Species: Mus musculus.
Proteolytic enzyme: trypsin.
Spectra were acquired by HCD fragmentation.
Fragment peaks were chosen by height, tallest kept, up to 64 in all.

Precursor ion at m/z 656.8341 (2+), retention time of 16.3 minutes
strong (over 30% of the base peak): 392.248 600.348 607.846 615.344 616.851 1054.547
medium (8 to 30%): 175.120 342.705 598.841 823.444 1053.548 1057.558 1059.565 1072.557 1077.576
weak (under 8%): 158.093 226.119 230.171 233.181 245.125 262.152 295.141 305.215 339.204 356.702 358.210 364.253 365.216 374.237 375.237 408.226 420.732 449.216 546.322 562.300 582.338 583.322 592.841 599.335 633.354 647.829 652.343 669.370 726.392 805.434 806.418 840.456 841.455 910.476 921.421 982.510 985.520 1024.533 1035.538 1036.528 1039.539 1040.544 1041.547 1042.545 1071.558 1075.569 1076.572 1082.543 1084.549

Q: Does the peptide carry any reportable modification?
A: Yes, the peptide is modified: a TMTpro tag on the N-terminus and phosphorylation on S4.

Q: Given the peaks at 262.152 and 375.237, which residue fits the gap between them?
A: Difference 113.085, in line with leucine or isoleucine (L/I) (residue mass 113.084).

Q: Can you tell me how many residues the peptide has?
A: It has 9 residues.

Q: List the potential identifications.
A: (tmtpro)-SPGS(ph)PQLSR [99%]

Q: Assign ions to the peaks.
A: y1-NH3 at 158.093, y1 at 175.120, int. PQ at 226.119, y2-NH3 at 245.125, y2 at 262.152, intact tag at 305.215, int. PQL at 339.204, y3-NH3 at 358.210, a1 at 364.253, y3 at 375.237, b1 at 392.248, b3 at 546.322, y5-H2O at 582.338, y5-NH3 at 583.322, y5 at 600.348, precursor-H3PO4^2+ at 607.846, b4-H3PO4 at 615.344, precursor-H2O^2+ at 647.829, y6-H3PO4 at 669.370, y7-H3PO4 at 726.392, y8-H3PO4 at 823.444, b6-H3PO4 at 840.456, y8 at 921.421

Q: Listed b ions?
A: b1 and b3.

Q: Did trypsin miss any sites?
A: No.

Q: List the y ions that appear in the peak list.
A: y1, y2, y3, y5 and y8.

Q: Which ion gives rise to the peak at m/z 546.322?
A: At m/z 546.322: b3, corresponding to the first 3 residues (SPG), charge 1+.